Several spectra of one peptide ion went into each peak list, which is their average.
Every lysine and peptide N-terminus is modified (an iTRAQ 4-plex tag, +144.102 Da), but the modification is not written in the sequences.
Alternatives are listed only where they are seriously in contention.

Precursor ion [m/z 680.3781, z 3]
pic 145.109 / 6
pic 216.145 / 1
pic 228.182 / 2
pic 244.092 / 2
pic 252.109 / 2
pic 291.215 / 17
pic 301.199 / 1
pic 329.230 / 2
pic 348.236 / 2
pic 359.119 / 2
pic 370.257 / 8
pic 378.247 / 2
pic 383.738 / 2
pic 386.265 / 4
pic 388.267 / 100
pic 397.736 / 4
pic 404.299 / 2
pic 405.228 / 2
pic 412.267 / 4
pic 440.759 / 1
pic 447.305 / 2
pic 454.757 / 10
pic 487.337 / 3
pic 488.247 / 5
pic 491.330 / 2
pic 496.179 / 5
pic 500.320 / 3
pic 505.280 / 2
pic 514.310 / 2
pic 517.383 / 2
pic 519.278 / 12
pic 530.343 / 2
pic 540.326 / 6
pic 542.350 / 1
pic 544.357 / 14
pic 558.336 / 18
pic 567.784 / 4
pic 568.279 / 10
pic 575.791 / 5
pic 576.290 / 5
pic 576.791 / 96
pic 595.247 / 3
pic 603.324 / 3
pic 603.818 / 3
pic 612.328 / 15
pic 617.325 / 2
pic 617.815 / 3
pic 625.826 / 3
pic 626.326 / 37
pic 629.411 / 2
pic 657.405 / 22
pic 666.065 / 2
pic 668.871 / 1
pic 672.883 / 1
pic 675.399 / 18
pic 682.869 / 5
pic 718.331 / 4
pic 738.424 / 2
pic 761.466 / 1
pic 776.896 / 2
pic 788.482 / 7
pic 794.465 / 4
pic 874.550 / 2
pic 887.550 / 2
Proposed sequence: ALTQVHNEDVIMGVPK (prob. 99%)
PTMs: only the fixed ones
Elemental formula: C84[13C]6H151N23[15N]2O26S
Explained intensity: 84%
Peaks accounted for: [(388.267, "y2"), (576.791, "b9++"), (626.326, "b10++"), (657.405, "b5"), (675.399, "y5"), (558.336, "b4"), (291.215, "y1"), (544.357, "y4"), (519.278, "b8++"), (454.757, "b7++"), (568.279, "b9-NH3++"), (370.257, "y2-H2O"), (788.482, "y6"), (540.326, "b4-H2O"), (145.109, "cleaved tag"), (682.869, "b11++"), (496.179, "internal HNED"), (794.465, "b6"), (567.784, "b9-H2O++"), (412.267, "b3-H2O"), (397.736, "b6++"), (617.815, "b10-NH3++"), (487.337, "y3"), (617.325, "b10-H2O++"), (629.411, "a5"), (776.896, "b13++"), (530.343, "a4"), (244.092, "internal NE"), (359.119, "internal NED"), (887.550, "y7"), (252.109, "internal HN"), (329.230, "b2"), (216.145, "b1")]

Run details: Organism(s): Plasmodium falciparum. MS2 fragmentation method: HCD.